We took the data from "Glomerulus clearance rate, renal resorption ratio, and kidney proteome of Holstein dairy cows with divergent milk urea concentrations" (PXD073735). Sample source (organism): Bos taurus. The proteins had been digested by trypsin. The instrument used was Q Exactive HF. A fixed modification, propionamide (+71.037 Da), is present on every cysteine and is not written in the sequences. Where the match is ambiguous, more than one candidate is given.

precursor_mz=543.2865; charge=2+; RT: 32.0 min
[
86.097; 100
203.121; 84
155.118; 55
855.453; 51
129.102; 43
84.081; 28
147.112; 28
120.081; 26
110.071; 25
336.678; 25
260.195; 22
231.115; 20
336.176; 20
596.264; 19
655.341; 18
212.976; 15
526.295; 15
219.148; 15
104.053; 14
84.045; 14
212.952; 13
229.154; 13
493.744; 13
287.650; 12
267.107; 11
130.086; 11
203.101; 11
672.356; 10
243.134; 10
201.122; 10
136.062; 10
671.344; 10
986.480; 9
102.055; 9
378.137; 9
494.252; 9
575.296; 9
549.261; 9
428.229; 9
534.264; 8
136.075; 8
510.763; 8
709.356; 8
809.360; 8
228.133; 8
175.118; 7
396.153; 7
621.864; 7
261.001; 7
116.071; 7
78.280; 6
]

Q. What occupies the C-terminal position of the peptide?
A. K, that is, lysine.

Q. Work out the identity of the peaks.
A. imm. E-H2O at 84.05, imm. K-NH3 at 84.08, imm. L/I at 86.10, imm. E at 102.06, imm. M at 104.05, imm. H at 110.07, y1-H2O at 129.10, y1-NH3 at 130.09, y1 at 147.11, internal-SI at 201.12, a2 at 203.12, b2 at 231.12, internal-IE at 243.13, y2 at 260.20, internal-EH at 267.11, y7++ at 428.23, y8++ at 493.74, y4 at 526.30, y5 at 655.34, y7 at 855.45, y8 at 986.48

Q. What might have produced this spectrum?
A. VMSIEHEIK [near certain, 99%]

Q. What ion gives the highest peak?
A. That peak, m/z 86.097, is imm. L/I: the immonium ion of leucine or isoleucine.

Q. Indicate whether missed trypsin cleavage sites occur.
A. Missed cleavages: none.

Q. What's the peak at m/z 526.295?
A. m/z 526.295 is identified as y4, representing the last 4 residues (HEIK), charge 1+.